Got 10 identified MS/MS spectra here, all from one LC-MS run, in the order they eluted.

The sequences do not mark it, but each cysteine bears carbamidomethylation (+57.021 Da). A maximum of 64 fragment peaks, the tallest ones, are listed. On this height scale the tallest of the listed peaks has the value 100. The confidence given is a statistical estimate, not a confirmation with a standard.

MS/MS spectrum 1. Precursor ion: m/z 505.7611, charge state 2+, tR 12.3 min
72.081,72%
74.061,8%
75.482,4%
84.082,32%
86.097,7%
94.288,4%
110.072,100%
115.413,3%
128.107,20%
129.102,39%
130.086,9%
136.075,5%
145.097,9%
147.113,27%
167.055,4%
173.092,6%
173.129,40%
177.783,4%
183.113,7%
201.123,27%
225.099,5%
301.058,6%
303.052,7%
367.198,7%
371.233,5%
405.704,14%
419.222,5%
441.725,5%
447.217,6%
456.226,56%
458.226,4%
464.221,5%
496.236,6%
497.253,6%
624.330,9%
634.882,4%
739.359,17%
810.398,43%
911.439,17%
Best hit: VTADKEGYK, probability 99%
Precursor neutral mass: 1009.508 Da
Annotation: y1 (147.113) | y3 (367.198) | y4 (496.236) | y5 (624.330) | y6 (739.359) | y7 (810.398) | y7++ (405.704) | y8 (911.439) | y8++ (456.226) | b2 (201.123) | y1-H2O (129.102) | y1-NH3 (130.086) | y8-H2O++ (447.217) | b2-H2O (183.113) | a2 (173.129) | prec-NH3++ (497.253) | internal-TA-CO (145.097) | internal-TA (173.092) | imm(V) (72.081) | imm(T) (74.061) | imm(K-NH3) (84.082) | imm(Y) (136.075)

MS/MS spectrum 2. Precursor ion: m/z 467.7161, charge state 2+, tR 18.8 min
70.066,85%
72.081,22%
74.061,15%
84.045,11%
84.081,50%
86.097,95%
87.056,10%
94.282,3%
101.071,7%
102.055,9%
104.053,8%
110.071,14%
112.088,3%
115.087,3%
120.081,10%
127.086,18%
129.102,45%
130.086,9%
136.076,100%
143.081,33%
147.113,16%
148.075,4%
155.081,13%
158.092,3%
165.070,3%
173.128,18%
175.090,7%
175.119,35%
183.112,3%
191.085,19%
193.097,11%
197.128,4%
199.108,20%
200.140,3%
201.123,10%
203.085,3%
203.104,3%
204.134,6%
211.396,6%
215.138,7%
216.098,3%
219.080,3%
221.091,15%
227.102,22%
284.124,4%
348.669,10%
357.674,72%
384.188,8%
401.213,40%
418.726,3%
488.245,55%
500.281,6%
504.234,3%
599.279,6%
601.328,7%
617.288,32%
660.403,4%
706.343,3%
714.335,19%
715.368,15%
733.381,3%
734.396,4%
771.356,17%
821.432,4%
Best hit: YGPESPER, probability 99%
Precursor neutral mass: 933.418 Da
Annotation: y1 (175.119) | y3 (401.213) | y4 (488.245) | y5 (617.288) | y6 (714.335) | y6++ (357.674) | y7 (771.356) | b2 (221.091) | y1-NH3 (158.092) | y3-NH3 (384.188) | y5-H2O (599.279) | y6-H2O++ (348.669) | b2-H2O (203.085) | a2 (193.097) | internal-GP-CO (127.086) | internal-GP (155.081) | internal-PE-CO (199.108) | internal-PE (227.102) | internal-GPE (284.124) | imm(P) (70.066) | imm(E-H2O) (84.045) | imm(E) (102.055) | imm(R-NH3) (112.088) | imm(Y) (136.076)

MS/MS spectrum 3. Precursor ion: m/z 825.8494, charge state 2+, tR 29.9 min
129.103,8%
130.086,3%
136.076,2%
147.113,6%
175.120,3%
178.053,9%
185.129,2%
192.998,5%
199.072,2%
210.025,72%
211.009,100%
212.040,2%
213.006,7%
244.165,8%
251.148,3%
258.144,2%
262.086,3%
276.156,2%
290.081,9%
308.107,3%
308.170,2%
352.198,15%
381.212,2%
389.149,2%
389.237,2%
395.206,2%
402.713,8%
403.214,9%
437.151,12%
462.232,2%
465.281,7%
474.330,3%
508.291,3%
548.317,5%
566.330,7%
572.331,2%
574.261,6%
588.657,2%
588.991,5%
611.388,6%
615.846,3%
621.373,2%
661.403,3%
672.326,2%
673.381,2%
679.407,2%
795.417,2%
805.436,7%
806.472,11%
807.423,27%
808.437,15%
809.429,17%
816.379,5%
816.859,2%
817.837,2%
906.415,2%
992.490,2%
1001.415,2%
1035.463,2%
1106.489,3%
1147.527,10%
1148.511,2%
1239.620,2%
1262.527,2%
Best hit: CEVDPNKDCAWEK, probability 90%
Precursor neutral mass: 1649.684 Da
Annotation: y1 (147.113) | y2 (276.156) | y3 (462.232) | y9 (1147.527) | y9++ (574.261) | y10 (1262.527) | b2 (290.081) | b3 (389.149) | y1-H2O (129.103) | y1-NH3 (130.086) | y2-H2O (258.144) | a2 (262.086) | prec-H2O++ (816.859)

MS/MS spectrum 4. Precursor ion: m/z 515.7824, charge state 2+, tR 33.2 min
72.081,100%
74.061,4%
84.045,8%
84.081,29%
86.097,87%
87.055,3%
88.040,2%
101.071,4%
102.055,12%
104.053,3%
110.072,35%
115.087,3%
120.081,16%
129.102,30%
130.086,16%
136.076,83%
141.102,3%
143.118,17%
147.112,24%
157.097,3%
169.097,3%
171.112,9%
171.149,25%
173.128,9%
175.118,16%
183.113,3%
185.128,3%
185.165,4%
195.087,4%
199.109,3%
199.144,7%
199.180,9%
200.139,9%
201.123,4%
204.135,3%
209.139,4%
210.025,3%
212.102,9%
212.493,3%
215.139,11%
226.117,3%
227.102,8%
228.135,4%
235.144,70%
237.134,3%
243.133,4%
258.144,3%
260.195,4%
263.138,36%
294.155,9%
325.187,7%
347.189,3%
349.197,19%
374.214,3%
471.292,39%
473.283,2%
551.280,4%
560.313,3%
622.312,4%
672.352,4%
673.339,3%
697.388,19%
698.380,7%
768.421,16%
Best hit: YVAPEPNIK, probability 98%
Precursor neutral mass: 1029.550 Da
Annotation: y1 (147.112) | y2 (260.195) | y4 (471.292) | y6 (697.388) | y6++ (349.197) | y7 (768.421) | b2 (263.138) | y1-H2O (129.102) | y1-NH3 (130.086) | a2 (235.144) | internal-AP-CO (141.102) | internal-VA-CO (143.118) | internal-AP (169.097) | internal-VA (171.112) | internal-PE-CO (199.109) | internal-NI-CO (200.139) | internal-PN (212.102) | internal-PE (227.102) | internal-NI (228.135) | internal-PNI (325.187) | internal-PEPNI (551.280) | imm(V) (72.081) | imm(E-H2O) (84.045) | imm(K-NH3) (84.081) | imm(L/I) (86.097) | imm(N) (87.055) | imm(E) (102.055) | imm(Y) (136.076)

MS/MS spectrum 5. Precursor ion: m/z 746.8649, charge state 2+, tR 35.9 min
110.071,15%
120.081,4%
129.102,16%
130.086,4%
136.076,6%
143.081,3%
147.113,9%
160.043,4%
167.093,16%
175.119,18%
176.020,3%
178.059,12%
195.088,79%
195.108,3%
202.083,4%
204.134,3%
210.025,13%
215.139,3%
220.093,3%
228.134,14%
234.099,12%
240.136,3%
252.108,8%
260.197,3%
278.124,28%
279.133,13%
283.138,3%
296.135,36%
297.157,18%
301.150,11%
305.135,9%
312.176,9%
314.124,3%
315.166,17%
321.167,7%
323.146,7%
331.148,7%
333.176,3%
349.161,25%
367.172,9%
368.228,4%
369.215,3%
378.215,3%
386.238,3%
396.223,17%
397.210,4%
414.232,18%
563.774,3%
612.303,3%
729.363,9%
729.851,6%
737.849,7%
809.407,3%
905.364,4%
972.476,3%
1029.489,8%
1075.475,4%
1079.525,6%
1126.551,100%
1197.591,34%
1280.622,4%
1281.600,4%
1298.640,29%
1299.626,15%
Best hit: GHTAPGYYSALAER, probability 99%
Precursor neutral mass: 1491.715 Da
Annotation: y1 (175.119) | y7 (809.407) | y8 (972.476) | y9 (1029.489) | y10 (1126.551) | y10++ (563.774) | y11 (1197.591) | y12 (1298.640) | b2 (195.088) | b3 (296.135) | b4 (367.172) | y12-H2O (1280.622) | y12-NH3 (1281.600) | b3-H2O (278.124) | b4-H2O (349.161) | a2 (167.093) | prec-H2O++ (737.849) | imm(H) (110.071) | imm(Y) (136.076)

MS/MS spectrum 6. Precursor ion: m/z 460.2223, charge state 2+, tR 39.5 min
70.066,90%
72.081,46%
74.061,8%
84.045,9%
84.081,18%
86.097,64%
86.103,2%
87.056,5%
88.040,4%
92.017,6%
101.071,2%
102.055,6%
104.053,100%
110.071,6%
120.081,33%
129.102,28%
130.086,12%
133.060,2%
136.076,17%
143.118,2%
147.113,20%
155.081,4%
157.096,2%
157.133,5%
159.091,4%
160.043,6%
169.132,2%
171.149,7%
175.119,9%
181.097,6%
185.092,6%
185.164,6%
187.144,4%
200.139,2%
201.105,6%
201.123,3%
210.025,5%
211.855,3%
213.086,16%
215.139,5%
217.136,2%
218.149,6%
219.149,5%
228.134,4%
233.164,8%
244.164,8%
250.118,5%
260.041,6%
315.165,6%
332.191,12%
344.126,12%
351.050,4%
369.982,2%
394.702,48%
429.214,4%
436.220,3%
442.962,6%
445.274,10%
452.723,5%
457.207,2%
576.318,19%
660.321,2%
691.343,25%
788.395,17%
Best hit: MPDMLNAK, probability 99%
Precursor neutral mass: 918.430 Da
Annotation: y1 (147.113) | y2 (218.149) | y3 (332.191) | y4 (445.274) | y5 (576.318) | y6 (691.343) | y7 (788.395) | y7++ (394.702) | b3 (344.126) | y1-H2O (129.102) | y1-NH3 (130.086) | y2-H2O (200.139) | y2-NH3 (201.123) | y3-NH3 (315.165) | a2 (201.105) | internal-PD-CO (185.092) | internal-PD (213.086) | internal-LN (228.134) | internal-PDML (457.207) | imm(P) (70.066) | imm(K-NH3) (84.081) | imm(L/I) (86.097) | imm(N) (87.056) | imm(D) (88.040) | imm(M) (104.053)

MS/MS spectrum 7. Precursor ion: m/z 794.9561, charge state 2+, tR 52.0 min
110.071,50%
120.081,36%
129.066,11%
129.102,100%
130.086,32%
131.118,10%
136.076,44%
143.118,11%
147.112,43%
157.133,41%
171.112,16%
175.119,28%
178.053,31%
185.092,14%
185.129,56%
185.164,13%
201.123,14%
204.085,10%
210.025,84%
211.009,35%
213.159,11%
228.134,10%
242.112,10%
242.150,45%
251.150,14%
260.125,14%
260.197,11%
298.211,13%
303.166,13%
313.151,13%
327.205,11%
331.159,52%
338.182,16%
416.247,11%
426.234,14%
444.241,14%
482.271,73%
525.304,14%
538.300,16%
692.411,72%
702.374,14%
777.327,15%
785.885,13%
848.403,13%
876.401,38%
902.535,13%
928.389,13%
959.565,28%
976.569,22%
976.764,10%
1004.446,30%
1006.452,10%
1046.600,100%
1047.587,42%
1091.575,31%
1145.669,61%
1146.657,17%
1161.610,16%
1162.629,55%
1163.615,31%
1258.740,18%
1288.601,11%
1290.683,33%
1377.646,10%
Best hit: TTGAIVSGPIPLPTHK, probability 99%
Precursor neutral mass: 1587.898 Da
Annotation: y1 (147.112) | y4 (482.271) | y6 (692.411) | y8 (902.535) | y9 (959.565) | y10 (1046.600) | y11 (1145.669) | y12 (1258.740) | b3 (260.125) | b4 (331.159) | b5 (444.241) | y1-H2O (129.102) | y1-NH3 (130.086) | b2-H2O (185.092) | b3-H2O (242.112) | b4-H2O (313.151) | b5-H2O (426.234) | b6-H2O (525.304) | a4 (303.166) | a5 (416.247) | internal-GAI (242.150) | imm(H) (110.071)

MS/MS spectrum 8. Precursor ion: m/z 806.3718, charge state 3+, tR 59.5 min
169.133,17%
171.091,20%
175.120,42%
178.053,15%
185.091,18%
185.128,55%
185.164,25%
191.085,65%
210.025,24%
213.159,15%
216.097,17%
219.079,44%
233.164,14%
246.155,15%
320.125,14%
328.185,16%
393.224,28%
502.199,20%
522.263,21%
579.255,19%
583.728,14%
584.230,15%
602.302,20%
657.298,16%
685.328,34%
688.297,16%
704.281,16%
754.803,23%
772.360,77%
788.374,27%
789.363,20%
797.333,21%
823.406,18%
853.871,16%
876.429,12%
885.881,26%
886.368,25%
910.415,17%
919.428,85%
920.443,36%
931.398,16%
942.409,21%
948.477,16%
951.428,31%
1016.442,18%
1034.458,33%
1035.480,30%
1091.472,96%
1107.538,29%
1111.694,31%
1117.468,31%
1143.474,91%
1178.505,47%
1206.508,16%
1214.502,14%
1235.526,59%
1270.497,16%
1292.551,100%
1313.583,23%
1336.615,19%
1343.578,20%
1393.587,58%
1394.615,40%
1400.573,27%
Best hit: LATTFIYVTHDQTEAM[+15.9949]TMGDR, probability 90%
Precursor neutral mass: 2416.094 Da
Annotation: y1 (175.120) | y5 (579.255) | y7 (797.333) | y11 (1270.497) | y12++ (704.281) | y13++ (754.803) | y15++ (885.881) | y16++ (942.409) | b2 (185.128) | y11-CH4SO (1206.508) | y15-CH4SO++ (853.871) | y16-CH4SO++ (910.415)
Probable co-eluting peptide: SMTGGSGDFSYEFAR, charge 2, m/z 806.34; its peaks: b2 (219.079) | y2 (246.155) | b3 (320.125) | y3 (393.224) | y4 (522.263) | y5 (685.328) | y6 (772.360) | y7 (919.428) | y8 (1034.458) | y9 (1091.472) | y10 (1178.505) | y11 (1235.526) | y12 (1292.551)

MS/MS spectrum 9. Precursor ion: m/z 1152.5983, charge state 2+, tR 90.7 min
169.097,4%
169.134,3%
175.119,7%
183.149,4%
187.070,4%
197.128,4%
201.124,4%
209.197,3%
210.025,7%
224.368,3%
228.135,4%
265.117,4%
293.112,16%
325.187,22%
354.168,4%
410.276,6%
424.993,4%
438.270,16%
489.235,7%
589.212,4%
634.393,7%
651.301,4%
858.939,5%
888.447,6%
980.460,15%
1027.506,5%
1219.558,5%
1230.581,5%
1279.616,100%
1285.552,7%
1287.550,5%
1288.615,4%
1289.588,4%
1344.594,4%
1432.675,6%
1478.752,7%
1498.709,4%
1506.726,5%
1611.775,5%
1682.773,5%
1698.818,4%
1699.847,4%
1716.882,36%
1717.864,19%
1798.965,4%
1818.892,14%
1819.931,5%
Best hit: YEVPVPLNIPTTPISTYEDR, probability 90%
Precursor neutral mass: 2303.182 Da
Annotation: y1 (175.119) | y8 (980.460) | y11 (1279.616) | y13 (1506.726) | y15 (1716.882) | y15++ (858.939) | b2 (293.112) | b4 (489.235) | y15-NH3 (1699.847) | a2 (265.117) | internal-VP-CO (169.134) | internal-VP (197.128) | internal-IS (201.124) | internal-LN (228.135) | internal-PLN (325.187) | internal-PLNI (438.270) | internal-PVPLNI (634.393)

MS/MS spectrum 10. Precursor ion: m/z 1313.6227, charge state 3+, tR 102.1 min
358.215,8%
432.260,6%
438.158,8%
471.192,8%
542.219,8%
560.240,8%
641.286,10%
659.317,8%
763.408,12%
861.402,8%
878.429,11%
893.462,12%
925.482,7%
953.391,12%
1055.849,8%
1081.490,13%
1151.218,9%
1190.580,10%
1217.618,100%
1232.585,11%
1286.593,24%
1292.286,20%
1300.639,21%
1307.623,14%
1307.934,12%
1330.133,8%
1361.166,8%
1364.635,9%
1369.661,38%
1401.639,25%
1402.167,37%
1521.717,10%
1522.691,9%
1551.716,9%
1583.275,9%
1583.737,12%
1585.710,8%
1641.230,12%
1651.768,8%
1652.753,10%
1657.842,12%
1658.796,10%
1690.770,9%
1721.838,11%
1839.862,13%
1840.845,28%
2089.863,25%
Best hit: ELMDAVDSYIPNPDREEDKPFLM[+15.9949]PIEDVMTISGR, probability 90%
Precursor neutral mass: 3937.846 Da
Annotation: y4 (432.260) | y7 (763.408) | y8 (878.429) | y11 (1217.618) | y12 (1364.635) | y15 (1721.838) | y16++ (925.482) | y27++ (1583.275) | b5 (560.240) | b6 (659.317) | b18 (2089.863) | y8-NH3 (861.402) | y32-H2O++ (1839.862) | b4-H2O (471.192) | b5-H2O (542.219) | b6-H2O (641.286) | b24-NH3++ (1401.639) | b26-NH3++ (1522.691) | prec-CH4SO+++ (1292.286) | prec-H2O+++ (1307.623) | prec-NH3+++ (1307.934) | internal-PFL (358.215)

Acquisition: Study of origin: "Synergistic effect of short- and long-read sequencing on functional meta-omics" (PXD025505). The sample: organism: human gut metagenome; material: feces; clinical group: healthy; extract: protein fraction from sequential DNA/RNA/protein extraction, in-gel tryptic digest. Enzyme: trypsin. MS/MS acquired on Q Exactive HF.